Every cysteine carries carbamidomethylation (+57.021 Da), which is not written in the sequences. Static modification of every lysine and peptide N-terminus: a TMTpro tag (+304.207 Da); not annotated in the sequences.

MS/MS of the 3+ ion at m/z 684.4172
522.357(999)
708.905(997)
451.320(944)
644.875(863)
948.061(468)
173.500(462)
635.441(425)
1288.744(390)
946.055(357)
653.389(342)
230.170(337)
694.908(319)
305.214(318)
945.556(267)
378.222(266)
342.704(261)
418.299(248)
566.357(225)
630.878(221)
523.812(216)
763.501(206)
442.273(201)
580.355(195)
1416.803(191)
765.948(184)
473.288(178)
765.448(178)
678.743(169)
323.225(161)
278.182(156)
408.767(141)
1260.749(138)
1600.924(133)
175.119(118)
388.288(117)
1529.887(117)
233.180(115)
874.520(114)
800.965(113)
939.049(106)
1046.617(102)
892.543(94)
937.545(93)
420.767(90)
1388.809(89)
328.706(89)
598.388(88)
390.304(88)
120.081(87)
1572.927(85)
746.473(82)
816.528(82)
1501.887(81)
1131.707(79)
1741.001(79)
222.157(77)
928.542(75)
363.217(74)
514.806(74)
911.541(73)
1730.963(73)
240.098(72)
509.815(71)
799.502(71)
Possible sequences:
#1 IRLEETLEQLAK (prob. 0.99)
Calculated mass: 2050.2283 Da; Error: +0.7 ppm; Backbone bonds with an ion: 9 of 11; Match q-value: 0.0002; Protein: Oxysterol-binding protein (Osbp, D4A9D8); Measured neutral mass: 2050.230 Da
Identified fragments:
522.357(999) "y2"
708.905(997) "b9 2+"
451.320(944) "y1"
644.875(863) "b8 2+"
948.061(468) "none"
173.500(462) "none"
635.441(425) "y3"
1288.744(390) "b8"
946.055(357) "none"
653.389(342) "none"
230.170(337) "none"
694.908(319) "none"
305.214(318) "whole tag"
945.556(267) "none"
378.222(266) "none"
342.704(261) "none"
418.299(248) "b1"
566.357(225) "none"
630.878(221) "none"
523.812(216) "b6 2+"
763.501(206) "y4"
442.273(201) "none"
580.355(195) "b7 2+"
1416.803(191) "b9"
765.948(184) "b10 2+ M+1"
473.288(178) "b5 2+"
765.448(178) "b10 2+"
678.743(169) "p-NH3 3+"
323.225(161) "none"
278.182(156) "none"
408.767(141) "b4 2+"
1260.749(138) "a8"
1600.924(133) "b11"
175.119(118) "none"
388.288(117) "none"
1529.887(117) "b10"
233.180(115) "none"
874.520(114) "none"
800.965(113) "b11 2+"
939.049(106) "none"
1046.617(102) "b6"
892.543(94) "y5"
937.545(93) "none"
420.767(90) "none"
1388.809(89) "a9"
328.706(89) "none"
598.388(88) "none"
390.304(88) "a1"
120.081(87) "none"
1572.927(85) "a11"
746.473(82) "y4-NH3"
816.528(82) "b4"
1501.887(81) "a10"
1131.707(79) "none"
1741.001(79) "none"
222.157(77) "none"
928.542(75) "b5-NH3"
363.217(74) "none"
514.806(74) "b6-H2O 2+"
911.541(73) "none"
1730.963(73) "none"
240.098(72) "none"
509.815(71) "none"
799.502(71) "b4-NH3"

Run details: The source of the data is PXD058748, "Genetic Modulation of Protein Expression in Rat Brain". Origin (species): Rattus norvegicus. Sample details: material: whole brain. Cleavage enzyme: trypsin. How were the spectra acquired? On Orbitrap Fusion, using HCD.